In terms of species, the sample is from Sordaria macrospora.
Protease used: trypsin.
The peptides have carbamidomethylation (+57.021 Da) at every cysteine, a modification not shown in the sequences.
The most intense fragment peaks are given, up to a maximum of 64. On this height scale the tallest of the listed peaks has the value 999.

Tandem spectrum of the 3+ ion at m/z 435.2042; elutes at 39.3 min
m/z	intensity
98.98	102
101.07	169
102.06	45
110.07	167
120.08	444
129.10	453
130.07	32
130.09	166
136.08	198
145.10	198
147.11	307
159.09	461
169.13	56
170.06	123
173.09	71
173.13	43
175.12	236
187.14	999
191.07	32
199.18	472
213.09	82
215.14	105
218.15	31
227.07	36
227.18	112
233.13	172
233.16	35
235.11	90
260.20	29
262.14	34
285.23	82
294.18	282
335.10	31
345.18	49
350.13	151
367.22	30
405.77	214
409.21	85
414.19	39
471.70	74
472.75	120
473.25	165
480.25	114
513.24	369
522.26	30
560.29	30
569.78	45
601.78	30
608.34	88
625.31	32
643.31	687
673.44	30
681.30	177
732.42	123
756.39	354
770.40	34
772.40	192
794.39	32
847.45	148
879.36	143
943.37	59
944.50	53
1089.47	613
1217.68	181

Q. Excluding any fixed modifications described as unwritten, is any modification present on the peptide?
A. Yes, it has oxidation on M8.

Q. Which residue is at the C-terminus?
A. Lysine, i.e. K.

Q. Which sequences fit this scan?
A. TLFDRFDM(+15.99)DK (confidence 99%)

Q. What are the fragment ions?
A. a2 at 187.14 | y8 at 1089.47 | y1-H2O at 129.10 | immonium F at 120.08 | y1 at 147.11 | y1-NH3 at 130.09 | b2 at 215.14 | y7^2 at 471.70 | y3-CH4SO at 345.18 | y9-CH4SO^2 at 569.78 | y6^2 at 414.19 | y2 at 262.14 | y9^2 at 601.78

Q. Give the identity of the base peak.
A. m/z 187.14, ion a2, the first 2 residues (TL), charge 1+, minus CO.